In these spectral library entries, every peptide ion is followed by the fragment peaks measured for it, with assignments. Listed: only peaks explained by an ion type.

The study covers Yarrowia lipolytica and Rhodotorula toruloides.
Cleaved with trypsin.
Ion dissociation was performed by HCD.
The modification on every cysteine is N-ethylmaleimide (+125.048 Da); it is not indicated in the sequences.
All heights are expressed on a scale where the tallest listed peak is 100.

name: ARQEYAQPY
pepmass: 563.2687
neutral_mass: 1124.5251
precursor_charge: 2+
x: [136.075, 182.081, 211.119, 228.146, 279.134, 360.178, 389.182, 390.170, 485.247, 492.209, 648.309, 691.352, 719.348, 819.410, 830.382, 847.405]
h: [6, 4, 3, 2, 100, 2, 3, 1, 7, 2, 10, 5, 19, 30, 2, 96]
label: ["Y immonium", "y1", "b2-17", "b2", "y2", "b6^2", "y3-18", "y3-17", "b4", "internal QEYA", "b5", "a6", "b6", "a7", "b7-17", "b7"]
Confidence: very high

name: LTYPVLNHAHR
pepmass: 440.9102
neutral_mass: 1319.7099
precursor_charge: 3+
x: [110.070, 136.075, 175.118, 187.143, 197.127, 215.138, 233.128, 261.123, 310.212, 312.178, 315.178, 360.192, 365.690, 374.203, 383.215, 423.738, 463.752, 472.265, 520.273, 545.285, 553.796, 604.321, 634.317, 747.402, 783.437, 846.467, 943.522]
h: [4, 39, 13, 21, 20, 9, 5, 5, 5, 6, 10, 7, 3, 17, 8, 16, 9, 100, 9, 7, 40, 10, 20, 33, 6, 17, 19]
label: ["H immonium", "Y immonium", "y1", "a2", "b2-18", "b2", "internal YP-28", "internal YP", "internal PVL", "y2", "y8^3", "b3-18", "y6-17^2", "y6^2", "y3", "y7^2", "y8-17^2", "y8^2", "y4", "y9-17^2", "y9^2", "y10^2", "y5", "y6", "b7-18", "y7", "y8"]
Confidence: very high

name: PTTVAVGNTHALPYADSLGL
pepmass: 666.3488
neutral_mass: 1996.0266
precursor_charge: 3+
x: [132.101, 136.075, 171.112, 189.122, 199.108, 211.145, 282.146, 332.160, 399.222, 447.188, 470.260, 525.270, 534.215, 569.330, 581.813, 630.346, 711.871, 747.390, 804.905, 839.415, 848.419, 890.971, 933.468, 1162.619]
h: [26, 10, 23, 73, 10, 8, 16, 22, 12, 36, 30, 11, 18, 17, 57, 14, 55, 27, 66, 99, 63, 14, 14, 100]
label: ["y1", "Y immonium", "a2", "y2", "b2", "internal LP", "b3-18", "internal PYA", "b4", "internal PYAD", "b5", "b11^2", "internal PYADS", "b6", "b12^2", "b13^2", "b14^2", "b15^2", "b16^2", "b17-18^2", "b17^2", "y18-18^2", "b19^2", "b12"]
Confidence: very high